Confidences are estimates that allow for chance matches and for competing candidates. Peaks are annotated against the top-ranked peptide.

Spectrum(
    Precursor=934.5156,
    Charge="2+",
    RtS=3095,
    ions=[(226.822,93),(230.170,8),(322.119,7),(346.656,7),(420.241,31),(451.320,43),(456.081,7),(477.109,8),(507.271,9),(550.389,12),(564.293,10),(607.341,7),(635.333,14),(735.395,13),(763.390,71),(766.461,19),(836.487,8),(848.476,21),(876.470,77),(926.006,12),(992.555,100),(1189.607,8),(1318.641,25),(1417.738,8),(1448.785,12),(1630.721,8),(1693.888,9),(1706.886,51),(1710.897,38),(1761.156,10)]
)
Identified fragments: b1+ (420.241), y1+ (451.320), b2+ (507.271), y2+ (550.389), b3+ (564.293), b4+ (635.333), a5+ (735.395), b5+ (763.390), y4+ (766.461), a6+ (848.476), b6+ (876.470), parent-NH3++ (926.006), y6+ (992.555), b9+ (1189.607), b10+ (1318.641), y11+ (1448.785)
Likeliest peptide: (tmtpro)-DSGAQLPESEVK(tmtpro) - high, 99%
Modified residues: a TMTpro tag on the N-terminus and a TMTpro tag on K12 | Formula: C68[13C]14H136N16[15N]4O28 | Error: -0.9 ppm | Cleavages seen: 10 of 11 | Organism: Bdellovibrio bacteriovorus | Order not fixed by the main ion series: P7-E8

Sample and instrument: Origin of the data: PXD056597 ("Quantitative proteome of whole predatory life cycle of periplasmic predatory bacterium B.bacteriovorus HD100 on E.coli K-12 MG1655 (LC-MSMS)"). The sample under study is from Bdellovibrio bacteriovorus HD100. Recorded for this sample: strain: HD100 and K-12 MG1655; material: cell pellet; genotype: wild type; medium: Ca/HEPES buffer. Proteolytic enzyme: trypsin. Acquisition was done on Orbitrap Fusion Lumos.